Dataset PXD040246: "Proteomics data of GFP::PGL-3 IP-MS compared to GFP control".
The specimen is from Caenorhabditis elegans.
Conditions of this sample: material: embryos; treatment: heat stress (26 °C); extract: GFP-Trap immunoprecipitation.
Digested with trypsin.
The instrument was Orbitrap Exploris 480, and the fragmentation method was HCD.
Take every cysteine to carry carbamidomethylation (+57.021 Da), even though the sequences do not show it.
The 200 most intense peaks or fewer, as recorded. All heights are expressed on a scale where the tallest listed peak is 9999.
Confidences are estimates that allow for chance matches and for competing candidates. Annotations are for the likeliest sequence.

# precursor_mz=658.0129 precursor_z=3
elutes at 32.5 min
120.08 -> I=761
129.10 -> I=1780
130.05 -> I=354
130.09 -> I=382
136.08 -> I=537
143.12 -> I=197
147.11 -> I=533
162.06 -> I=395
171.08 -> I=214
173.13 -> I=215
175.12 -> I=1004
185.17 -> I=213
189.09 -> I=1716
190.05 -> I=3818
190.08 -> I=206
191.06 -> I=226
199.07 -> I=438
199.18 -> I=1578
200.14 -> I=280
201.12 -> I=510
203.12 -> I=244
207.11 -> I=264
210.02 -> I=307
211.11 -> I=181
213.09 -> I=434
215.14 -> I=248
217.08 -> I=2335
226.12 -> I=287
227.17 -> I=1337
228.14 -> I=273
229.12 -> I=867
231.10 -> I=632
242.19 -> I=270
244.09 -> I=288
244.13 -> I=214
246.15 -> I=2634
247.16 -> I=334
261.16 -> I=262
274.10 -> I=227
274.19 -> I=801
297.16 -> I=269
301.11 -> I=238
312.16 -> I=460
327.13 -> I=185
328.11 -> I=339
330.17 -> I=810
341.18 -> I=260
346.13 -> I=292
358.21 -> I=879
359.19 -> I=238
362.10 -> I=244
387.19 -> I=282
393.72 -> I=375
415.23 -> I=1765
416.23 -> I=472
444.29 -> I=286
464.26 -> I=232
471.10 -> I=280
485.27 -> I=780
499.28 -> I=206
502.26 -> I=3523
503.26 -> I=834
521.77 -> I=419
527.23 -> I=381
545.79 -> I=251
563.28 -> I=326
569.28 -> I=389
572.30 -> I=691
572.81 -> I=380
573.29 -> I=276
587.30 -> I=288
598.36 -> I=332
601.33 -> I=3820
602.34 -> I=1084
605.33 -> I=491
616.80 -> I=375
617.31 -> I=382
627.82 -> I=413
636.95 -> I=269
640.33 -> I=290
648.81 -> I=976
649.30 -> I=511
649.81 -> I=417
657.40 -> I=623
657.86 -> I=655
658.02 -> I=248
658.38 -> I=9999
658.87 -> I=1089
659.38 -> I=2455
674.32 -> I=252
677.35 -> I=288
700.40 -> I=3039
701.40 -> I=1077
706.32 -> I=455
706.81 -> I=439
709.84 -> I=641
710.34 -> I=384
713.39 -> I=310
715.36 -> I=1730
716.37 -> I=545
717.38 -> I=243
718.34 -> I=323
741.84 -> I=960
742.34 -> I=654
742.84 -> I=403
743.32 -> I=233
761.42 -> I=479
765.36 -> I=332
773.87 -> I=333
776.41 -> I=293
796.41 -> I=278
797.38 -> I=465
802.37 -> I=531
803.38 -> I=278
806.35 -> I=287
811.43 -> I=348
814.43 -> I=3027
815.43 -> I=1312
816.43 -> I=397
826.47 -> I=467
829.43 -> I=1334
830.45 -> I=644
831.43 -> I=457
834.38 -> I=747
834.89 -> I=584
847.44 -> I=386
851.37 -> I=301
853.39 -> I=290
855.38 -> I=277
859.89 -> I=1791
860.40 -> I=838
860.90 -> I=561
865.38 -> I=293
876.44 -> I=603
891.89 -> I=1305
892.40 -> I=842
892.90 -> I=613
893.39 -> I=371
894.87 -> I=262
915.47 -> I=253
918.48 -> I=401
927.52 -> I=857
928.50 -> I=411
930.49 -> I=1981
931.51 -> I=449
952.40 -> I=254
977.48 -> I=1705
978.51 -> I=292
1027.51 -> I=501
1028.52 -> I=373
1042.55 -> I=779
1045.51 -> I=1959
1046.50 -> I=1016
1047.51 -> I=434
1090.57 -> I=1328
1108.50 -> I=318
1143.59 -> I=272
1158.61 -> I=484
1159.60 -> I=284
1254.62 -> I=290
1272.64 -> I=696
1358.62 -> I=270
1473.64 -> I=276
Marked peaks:
147.11: y1
261.16: y2
358.21: y3
415.23: y4
502.26: y5
601.33: y6
700.40: y7
829.43: y8
930.49: y9
1045.51: y10
1158.61: y11
217.08: b2
330.17: b3
587.30: b5
715.36: b6
814.43: b7
927.52: b8
464.26: b8 2+
1042.55: b9
521.77: b9 2+
1143.59: b10
572.30: b10 2+
1272.64: b11
129.10: y1-H2O
130.09: y1-NH3
244.13: y2-NH3
341.18: y3-NH3
811.43: y8-H2O
1027.51: y10-H2O
199.07: b2-H2O
312.16: b3-H2O
569.28: b5-H2O
796.41: b7-H2O
1254.62: b11-H2O
627.82: b11-H2O 2+
677.35: b12-H2O 2+
847.44: b16-H2O 2+
189.09: a2
200.14: int. QV-CO
201.12: int. LD-CO
213.09: int. TE-H2O
228.14: int. QV
229.12: int. LD
231.10: int. TE
242.19: int. IK
485.27: int. KEQV
416.23: y4 isotope
503.26: y5 isotope
572.81: b10 2+ isotope
602.34: y6 isotope
701.40: y7 isotope
716.37: b6 isotope
815.43: b7 isotope
816.43: b7 2nd isotope
1159.60: y11 isotope
Ranking:
- SEIKEQVLDTEVVSGPNK (firm, 99%)
Modified residues: none; Monoisotopic mass: 1971.0161 Da; Precursor error: +0.4 ppm; Cleavages seen: 15 of 17; Source protein: UDP-N-acetylglucosamine--peptide N-acetylglucosaminyltransferase (ogt-1, O18158); Order not shown by the fragments: S1-E2, K4-E5